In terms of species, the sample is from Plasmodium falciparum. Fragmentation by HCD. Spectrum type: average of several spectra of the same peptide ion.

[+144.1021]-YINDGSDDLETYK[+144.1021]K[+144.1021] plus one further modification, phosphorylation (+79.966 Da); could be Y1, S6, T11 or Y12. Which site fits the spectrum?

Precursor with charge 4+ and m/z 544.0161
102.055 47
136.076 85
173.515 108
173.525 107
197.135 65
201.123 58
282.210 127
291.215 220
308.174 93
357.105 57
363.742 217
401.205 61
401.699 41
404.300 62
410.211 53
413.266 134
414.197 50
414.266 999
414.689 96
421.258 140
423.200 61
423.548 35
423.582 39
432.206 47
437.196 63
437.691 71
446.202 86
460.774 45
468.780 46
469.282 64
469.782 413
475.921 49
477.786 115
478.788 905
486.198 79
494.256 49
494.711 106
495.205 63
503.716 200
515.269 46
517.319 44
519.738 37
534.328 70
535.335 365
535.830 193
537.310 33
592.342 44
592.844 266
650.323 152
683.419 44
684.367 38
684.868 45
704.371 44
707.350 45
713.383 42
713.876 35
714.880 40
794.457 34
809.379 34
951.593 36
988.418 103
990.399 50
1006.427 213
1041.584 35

It is on S6, making the peptide [+144.1021]-YINDGS[+79.9663]DDLETYK[+144.1021]K[+144.1021]. There is a fit between b1 at 308.174, b2 at 421.258 and b4 at 650.323 and S6, and none between b1 at 308.174, b2 at 421.258 and b4 at 650.323 and Y1. S6, not T11, is consistent with y4 2+ at 414.266, y5 2+ at 478.788 and y6 2+ at 535.335. Agreement with y4 2+ at 414.266, y5 2+ at 478.788 and y6 2+ at 535.335 is found for S6 but not for Y12.

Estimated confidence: near certain
Fragment annotation:
- 414.266: y4 2+
- 478.788: y5 2+
- 469.782: y5-H2O 2+
- 535.335: y6 2+
- 592.844: y7 2+
- 291.215: y1
- 363.742: y3 2+
- 1006.427: b8-H3PO4
- 535.830: y6 2+ isotope
- 650.323: b4
- 421.258: b2
- 282.210: y2 2+
- 308.174: b1
- 136.076: imm Y
- 102.055: imm E
- 707.350: b5
- 684.868: y9-H3PO4 2+
- 713.383: y10-H3PO4 2+
- 713.876: y10-H3PO4 2+ isotope
- 537.310: internal-TYK[+144.1021]